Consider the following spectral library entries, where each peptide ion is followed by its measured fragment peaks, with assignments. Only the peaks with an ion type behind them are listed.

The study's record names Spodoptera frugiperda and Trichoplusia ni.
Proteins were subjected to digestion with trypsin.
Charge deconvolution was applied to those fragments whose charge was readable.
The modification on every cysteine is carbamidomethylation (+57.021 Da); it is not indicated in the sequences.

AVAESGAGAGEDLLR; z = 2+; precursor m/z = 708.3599
143.118(65) <a2>
171.113(66) <b2>
175.119(17) <y1>
242.151(21) <b3>
401.287(26) <y3>
516.313(28) <y4>
702.370(37) <y6>
830.441(74) <y8>
958.488(29) <y10>
1245.610(100) <y13>
How sure: 99%

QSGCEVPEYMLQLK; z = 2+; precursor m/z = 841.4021
129.102(8) <y1-H2O>
147.113(10) <y1>
199.072(12) <b2-NH3>
216.097(5) <b2>
260.199(4) <y2>
273.121(10) <b3>
347.102(10) <GCE internal>
355.233(20) <LQL internal>
388.260(5) <y3>
390.164(10) <PEY internal>
416.123(8) <b4-NH3>
501.339(11) <y4>
521.208(8) <PEYM internal>
544.185(4) <b5-H2O>
545.168(8) <b5-NH3>
632.383(5) <y5>
634.290(4) <PEYML internal>
762.349(13) <PEYMLQ internal>
795.452(4) <y6>
832.400(4) <precursor-H2O²⁺>
1021.536(100) <y8>
1120.602(5) <y9>
1249.641(4) <y10>
How sure: 99%

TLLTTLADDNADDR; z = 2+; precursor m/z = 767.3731
175.120(13) <y1>
185.093(4) <TT-H2O internal>
187.144(58) <a2>
197.129(3) <b2-H2O>
203.103(1) <TT internal>
215.139(58) <b2>
227.176(2) <LL internal>
290.146(23) <y2>
298.177(14) <LTT-H2O internal>
310.213(5) <b3-H2O>
316.187(3) <LTT internal>
328.224(13) <b3>
388.147(1) <y3-NH3>
405.173(2) <y3>
411.261(8) <b4-H2O>
416.141(1) <ADDN internal>
429.271(5) <b4>
476.211(2) <y4>
512.308(9) <b5-H2O>
530.315(2) <b5>
573.231(2) <y5-NH3>
590.254(26) <y5>
625.395(3) <b6-H2O>
688.255(1) <y6-NH3>
696.433(1) <b7-H2O>
705.281(27) <y6>
803.281(2) <y7-NH3>
820.308(40) <y7>
873.336(1) <y8-H2O>
874.321(3) <y8-NH3>
891.345(100) <y8>
987.402(1) <y9-NH3>
1004.430(56) <y9>
1087.469(3) <y10-H2O>
1088.456(2) <y10-NH3>
1105.478(64) <y10>
1188.514(6) <y11-H2O>
1206.525(81) <y11>
1301.600(7) <y12-H2O>
1319.609(38) <y12>
How sure: 99%

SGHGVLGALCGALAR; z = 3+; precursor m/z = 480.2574
133.043(15) <C(cam) immonium>
175.119(13) <y1>
289.097(7) <CGA internal>
359.240(5) <y3>
430.280(6) <y4>
487.298(71) <y5>
551.296(7) <b6>
608.319(16) <b7>
647.329(100) <y6>
661.351(4) <b8-H2O>
679.354(66) <b8>
792.444(5) <b9>
How sure: 99%

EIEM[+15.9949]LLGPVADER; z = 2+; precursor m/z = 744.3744
171.113(2) <LG internal>
175.119(8) <y1>
197.128(7) <PV internal>
215.139(20) <a2>
225.124(6) <b2-H2O>
233.132(2) <M[+15.9949]L-CO internal>
243.135(8) <b2>
259.076(11) <EM[+15.9949]-H2O internal>
261.128(3) <M[+15.9949]L internal>
277.086(32) <EM[+15.9949] internal>
287.137(2) <y2-NH3>
304.162(41) <y2>
354.167(19) <b3-H2O>
374.214(2) <M[+15.9949]LL internal>
390.170(11) <IEM[+15.9949] internal>
419.189(2) <y3>
490.226(6) <y4>
501.201(41) <b4-H2O>
503.256(2) <IEM[+15.9949]L internal>
519.212(10) <b4>
568.296(6) <b5-CH4SO>
589.296(2) <y5>
604.303(6) <a5>
614.284(5) <b5-H2O>
632.296(8) <b5>
686.348(43) <y6>
725.359(2) <y7-H2O>
726.348(2) <y7-NH3>
727.366(1) <b6-H2O>
856.455(100) <y8>
969.534(41) <y9>
1052.573(10) <y10-CH4SO>
1116.576(10) <y10>
1181.623(7) <y11-CH4SO>
1245.616(5) <y11>
How sure: 99%